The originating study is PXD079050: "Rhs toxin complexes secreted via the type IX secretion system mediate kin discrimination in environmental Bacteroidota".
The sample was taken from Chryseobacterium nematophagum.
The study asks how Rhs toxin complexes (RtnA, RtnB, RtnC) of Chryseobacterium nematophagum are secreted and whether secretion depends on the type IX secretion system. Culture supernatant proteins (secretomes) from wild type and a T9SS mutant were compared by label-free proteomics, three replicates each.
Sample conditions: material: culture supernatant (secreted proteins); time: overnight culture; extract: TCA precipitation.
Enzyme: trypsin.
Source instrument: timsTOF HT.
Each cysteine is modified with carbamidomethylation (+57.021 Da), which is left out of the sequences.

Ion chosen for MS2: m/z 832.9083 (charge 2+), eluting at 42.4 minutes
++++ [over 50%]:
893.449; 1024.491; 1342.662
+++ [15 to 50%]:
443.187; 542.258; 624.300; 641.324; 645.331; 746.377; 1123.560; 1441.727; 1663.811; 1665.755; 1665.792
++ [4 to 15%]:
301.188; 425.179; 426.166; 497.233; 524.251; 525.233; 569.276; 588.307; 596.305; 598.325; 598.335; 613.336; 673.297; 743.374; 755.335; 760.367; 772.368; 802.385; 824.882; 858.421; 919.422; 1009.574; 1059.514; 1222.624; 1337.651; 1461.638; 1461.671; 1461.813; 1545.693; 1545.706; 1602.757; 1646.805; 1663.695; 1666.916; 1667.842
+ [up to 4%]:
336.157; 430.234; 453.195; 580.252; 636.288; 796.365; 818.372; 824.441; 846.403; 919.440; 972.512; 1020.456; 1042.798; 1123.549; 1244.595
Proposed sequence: ANAADVVMFTGGDQLR [high]
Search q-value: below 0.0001
Protein: Cyanophycinase (D1631_11810, A0A3M7TK37)
Position in protein: 104-119
Precursor neutral mass: 1663.802 Da
Peak labels: b5-H2O (425.179) | b5-NH3 (426.166) | b5 (443.187) | b6-H2O (524.251) | b6-NH3 (525.233) | b6 (542.258) | y5 (588.307) | b7-NH3 (624.300) | b7 (641.324) | y6 (645.331) | y7 (746.377) | b8-NH3 (755.335) | b8 (772.368) | y8 (893.449) | b9 (919.440) | y9 (1024.491) | y10 (1123.560) | y11 (1222.624) | y12 (1337.651)